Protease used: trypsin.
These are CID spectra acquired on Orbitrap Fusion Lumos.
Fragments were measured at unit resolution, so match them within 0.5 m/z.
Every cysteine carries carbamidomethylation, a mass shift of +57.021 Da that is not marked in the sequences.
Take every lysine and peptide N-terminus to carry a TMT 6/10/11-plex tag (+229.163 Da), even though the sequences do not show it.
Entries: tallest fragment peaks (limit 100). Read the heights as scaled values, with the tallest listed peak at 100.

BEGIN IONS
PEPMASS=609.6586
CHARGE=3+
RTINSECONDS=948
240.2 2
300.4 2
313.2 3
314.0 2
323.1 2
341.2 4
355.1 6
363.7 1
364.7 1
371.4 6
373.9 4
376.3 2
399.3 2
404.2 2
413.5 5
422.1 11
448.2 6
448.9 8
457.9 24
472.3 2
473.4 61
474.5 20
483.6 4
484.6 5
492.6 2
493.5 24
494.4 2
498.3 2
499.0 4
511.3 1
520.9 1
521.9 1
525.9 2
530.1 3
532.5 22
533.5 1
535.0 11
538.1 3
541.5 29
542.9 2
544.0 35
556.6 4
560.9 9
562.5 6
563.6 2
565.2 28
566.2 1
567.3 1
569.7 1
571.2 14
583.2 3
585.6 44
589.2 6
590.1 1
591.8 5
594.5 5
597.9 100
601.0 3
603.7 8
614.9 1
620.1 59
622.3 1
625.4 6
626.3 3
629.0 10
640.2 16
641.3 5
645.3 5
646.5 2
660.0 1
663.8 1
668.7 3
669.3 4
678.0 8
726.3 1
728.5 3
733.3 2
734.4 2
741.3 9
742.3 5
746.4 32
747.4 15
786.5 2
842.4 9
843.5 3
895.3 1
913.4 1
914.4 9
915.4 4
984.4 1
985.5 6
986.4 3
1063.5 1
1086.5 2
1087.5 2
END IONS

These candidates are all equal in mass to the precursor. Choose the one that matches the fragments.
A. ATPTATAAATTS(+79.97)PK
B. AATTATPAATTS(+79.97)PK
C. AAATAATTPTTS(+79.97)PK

The answer is B. Matched b and y ions stand at 15 for A, 19 for B and 14 for C.

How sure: very high, 99%
Ion assignments: 376.3 y1+; 422.1 b7++ or y5++; 457.9 b8++; 473.4 y2+; 474.5 y2+ isotope; 493.5 b9++; 532.5 y8-H2O++; 535.0 b10-H2O++; 541.5 y8++; 544.0 b10++; 585.6 b11-H2O++; 591.8 y9++; 629.0 b12-H3PO4++ or y11-H3PO4++; 640.2 y3+; 641.3 y3+ isotope; 645.3 b5+; 741.3 y4+; 742.3 y4+ isotope; 746.4 b6+; 747.4 b6+ isotope; 842.4 y5+; 914.4 b8+; 915.4 b8+ isotope; 985.5 b9+; 986.4 b9+ isotope; 1086.5 b10+; 1087.5 b10+ isotope